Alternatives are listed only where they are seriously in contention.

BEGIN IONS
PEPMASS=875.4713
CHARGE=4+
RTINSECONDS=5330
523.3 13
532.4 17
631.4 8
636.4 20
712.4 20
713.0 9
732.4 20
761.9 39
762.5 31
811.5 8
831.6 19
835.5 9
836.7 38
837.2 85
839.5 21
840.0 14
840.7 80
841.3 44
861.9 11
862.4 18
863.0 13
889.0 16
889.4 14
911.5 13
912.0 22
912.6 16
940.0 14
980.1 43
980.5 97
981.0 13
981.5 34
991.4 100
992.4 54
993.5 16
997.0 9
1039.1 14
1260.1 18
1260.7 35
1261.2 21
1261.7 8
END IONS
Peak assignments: {"991.4": "y8", "712.4": "y9++", "761.9": "y10++", "811.5": "y11++", "861.9": "y12++", "911.5": "y13++", "997.0": "y15++", "1260.1": "y20++", "840.7": "y20+++", "912.6": "y22+++", "523.3": "b2", "636.4": "b3", "980.5": "b6", "839.5": "b13++", "889.0": "b14++", "980.1": "b16-H2O++", "992.4": "y8 isotope"}
Match: [TMTpro]-FAIQTDPNSNDGLVTVVK[TMTpro]PIDFETNR [0.90]
Modified residues: a TMTpro tag on the N-terminus and a TMTpro tag on K18; Calculated monoisotopic mass: 3497.8651 Da; Precursor mass error: -2.6 ppm; Matched intensity: 53%; Backbone bonds with an ion: 11 of 25; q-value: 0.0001; Organism: Homo sapiens; Stretches of unproven order: F1-A2, T5-D6, P7-D11, G12-L13, P19-R26

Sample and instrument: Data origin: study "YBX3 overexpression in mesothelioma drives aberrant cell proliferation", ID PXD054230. Derived from Homo sapiens. The sample: material: cultured cells; mixed conditions: mesothelioma patient-derived cell lines 7T, 8T, 13T and healthy primary control cells. Cleaved with trypsin. The fragmentation method was CID, and the measurements were made on Orbitrap Fusion Lumos. MS2 resolution: low (0.5 m/z tolerance).